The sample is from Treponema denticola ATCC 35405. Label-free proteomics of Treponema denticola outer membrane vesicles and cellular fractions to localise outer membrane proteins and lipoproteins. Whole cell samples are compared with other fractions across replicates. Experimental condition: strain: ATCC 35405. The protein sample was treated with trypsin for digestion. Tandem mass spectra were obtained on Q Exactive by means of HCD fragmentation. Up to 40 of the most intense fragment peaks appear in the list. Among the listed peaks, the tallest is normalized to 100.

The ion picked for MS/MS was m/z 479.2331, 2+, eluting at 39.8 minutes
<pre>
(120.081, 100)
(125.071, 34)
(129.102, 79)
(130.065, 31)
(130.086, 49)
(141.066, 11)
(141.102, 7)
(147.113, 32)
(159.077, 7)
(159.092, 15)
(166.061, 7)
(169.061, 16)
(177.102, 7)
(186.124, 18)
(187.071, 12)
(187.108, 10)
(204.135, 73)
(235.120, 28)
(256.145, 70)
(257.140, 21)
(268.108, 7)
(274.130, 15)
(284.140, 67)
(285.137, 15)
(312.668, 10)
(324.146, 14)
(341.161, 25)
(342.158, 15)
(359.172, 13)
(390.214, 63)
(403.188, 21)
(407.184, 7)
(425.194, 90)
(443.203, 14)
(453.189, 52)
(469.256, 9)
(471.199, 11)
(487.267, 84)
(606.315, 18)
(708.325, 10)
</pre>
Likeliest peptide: EGFHPWGK
Confidence in the match: 99%
Chemical formula: C46H60N12O11 | Theoretical neutral mass: 956.4505 Da | Precursor mass error: +1.2 ppm | Matched intensity: 75% | Bonds covered: 6 of 7 | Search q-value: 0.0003 | Source protein: Lipoprotein (TDE_0186, Q73RA5) | Residues: 356-363 | Organism: Treponema denticola | Residues whose order the peaks leave open: E1-G2
Explained peaks: 147.113 = y1; 204.135 = y2; 390.214 = y3; 487.267 = y4; 312.668 = y5++; 187.071 = b2; 471.199 = b4; 129.102 = y1-H2O; 130.086 = y1-NH3; 186.124 = y2-H2O; 187.108 = y2-NH3; 469.256 = y4-H2O; 169.061 = b2-H2O; 453.189 = b4-H2O; 159.077 = a2; 443.203 = a4; 235.120 = int HP; 256.145 = int PW-CO; 257.140 = int FH-CO; 284.140 = int PW; 285.137 = int FH; 341.161 = int PWG; 342.158 = int GFH; 120.081 = imm F; 159.092 = imm W